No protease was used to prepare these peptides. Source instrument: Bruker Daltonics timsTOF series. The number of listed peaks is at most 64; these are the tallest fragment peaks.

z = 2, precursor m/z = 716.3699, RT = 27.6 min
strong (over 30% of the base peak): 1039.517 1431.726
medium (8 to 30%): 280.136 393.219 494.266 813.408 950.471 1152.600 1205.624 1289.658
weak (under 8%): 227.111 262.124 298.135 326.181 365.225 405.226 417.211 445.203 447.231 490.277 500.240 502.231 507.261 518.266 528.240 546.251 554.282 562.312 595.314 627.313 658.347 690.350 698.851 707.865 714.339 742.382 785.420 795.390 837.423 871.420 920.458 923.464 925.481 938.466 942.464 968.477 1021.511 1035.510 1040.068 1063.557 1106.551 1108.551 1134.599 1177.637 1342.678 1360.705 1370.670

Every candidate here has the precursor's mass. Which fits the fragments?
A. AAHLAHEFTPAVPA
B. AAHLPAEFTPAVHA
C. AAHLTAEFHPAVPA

Answer: B (AAHLPAEFTPAVHA).

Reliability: very strong
Ion assignments:
y10	1039.517
p	1431.726
b4	393.219
b3	280.136
b12	1205.624
y11	1152.600
y5	494.266
y12	1289.658
b13	1342.678
a4	365.225
b9	938.466
y10-18	1021.511
y6	595.314
y9	942.464
int(PAEFT)	546.251
b8	837.423
y7	742.382
y8	871.420
b11	1106.551
p-17^2	707.865
b7	690.350
y13	1360.705
b3-18	262.124
b10^2	518.266
int(PAEF)	445.203
a12	1177.637
int(PAE)	298.135
b5	490.277
int(PAVH)	405.226
b9-18	920.458
b10	1035.510
int(FTPA)	417.211
y2	227.111
y3	326.181
y11-18	1134.599